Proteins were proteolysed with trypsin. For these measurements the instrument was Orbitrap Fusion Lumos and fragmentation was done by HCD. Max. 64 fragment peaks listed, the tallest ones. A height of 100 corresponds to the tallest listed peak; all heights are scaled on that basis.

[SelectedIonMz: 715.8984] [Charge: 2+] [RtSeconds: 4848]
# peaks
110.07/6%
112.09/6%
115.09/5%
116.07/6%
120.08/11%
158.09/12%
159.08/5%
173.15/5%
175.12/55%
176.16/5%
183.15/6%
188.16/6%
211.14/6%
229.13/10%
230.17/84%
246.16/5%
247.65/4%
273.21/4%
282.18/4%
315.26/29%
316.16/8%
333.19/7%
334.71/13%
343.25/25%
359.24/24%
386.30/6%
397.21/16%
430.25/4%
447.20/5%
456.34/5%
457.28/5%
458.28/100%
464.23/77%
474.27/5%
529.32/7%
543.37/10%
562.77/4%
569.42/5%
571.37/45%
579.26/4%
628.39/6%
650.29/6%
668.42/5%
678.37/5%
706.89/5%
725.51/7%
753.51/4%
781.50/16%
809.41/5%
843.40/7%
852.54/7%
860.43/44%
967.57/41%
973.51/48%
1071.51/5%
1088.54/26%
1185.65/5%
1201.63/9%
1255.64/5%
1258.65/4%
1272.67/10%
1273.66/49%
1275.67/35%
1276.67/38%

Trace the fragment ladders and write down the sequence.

From precursor m/z 715.8984 and charge 2+, the neutral mass comes to 1429.782 Da.

Stepping through the y ions from the C-terminus, beginning from water plus a proton (19.018):
y1 175.12: +156.10 = R
y2 246.16: +71.04 = A
y3 333.19: +87.03 = S
y4 464.23: +131.04 = M
y5 579.26: +115.03 = D
y6 650.29: +71.03 = A
y8 860.43: +210.14 = a gap that may be L/I + P (this step gives no order)
y9 973.51: +113.08 = L/I
y10 1088.54: +115.03 = D
Subtracting the last y ion from MH+: 342.25 = L/I with the terminal +229.16

Stepping through the b ions from the N-terminus, beginning from a proton (1.007):
b1 343.25: +342.24 = L/I with the terminal +229.16
b2 458.28: +115.03 = D
b3 571.37: +113.09 = L/I
b4 668.42: +97.05 = P
b5 781.50: +113.08 = L/I
b6 852.54: +71.04 = A
b7 967.57: +115.03 = D
b9 1185.65: +218.08 = a gap that may be A + M(+15.99), or M + S (this step gives no order)
MH+ - H2O - last b ion: 227.13 = a gap that may be A + R, or L/I + N, or Q + V (this step gives no order)

The peptide assignment is [TMT6plex]-IDLPLADMSAR, for which the calculated mass is 1429.780 Da. These steps cannot tell L from I.

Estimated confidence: confident, 99%
Marked peaks: 458.28 is b2 | 230.17 is whole tag | 464.23 is y4 | 175.12 is y1 | 973.51 is y9 | 571.37 is b3 | 860.43 is y8 | 967.57 is b7 | 315.26 is a1 | 1088.54 is y10 | 343.25 is b1 | 397.21 is int PLAD | 781.50 is b5 | 158.09 is y1-NH3 | 543.37 is a3 | 229.13 is y2-NH3 | 316.16 is y3-NH3 | 843.40 is y8-NH3 | 333.19 is y3 | 852.54 is b6 | 112.09 is R-NH3 immonium | 650.29 is y6 | 183.15 is int LP-CO | 211.14 is int LP | 1071.51 is y10-NH3 | 246.16 is y2 | 1185.65 is b9 | 159.08 is int SA | 668.42 is b4 | 447.20 is y4-NH3 | 706.89 is precursor-H2O++ | 282.18 is int PLA | 579.26 is y5 | 753.51 is a5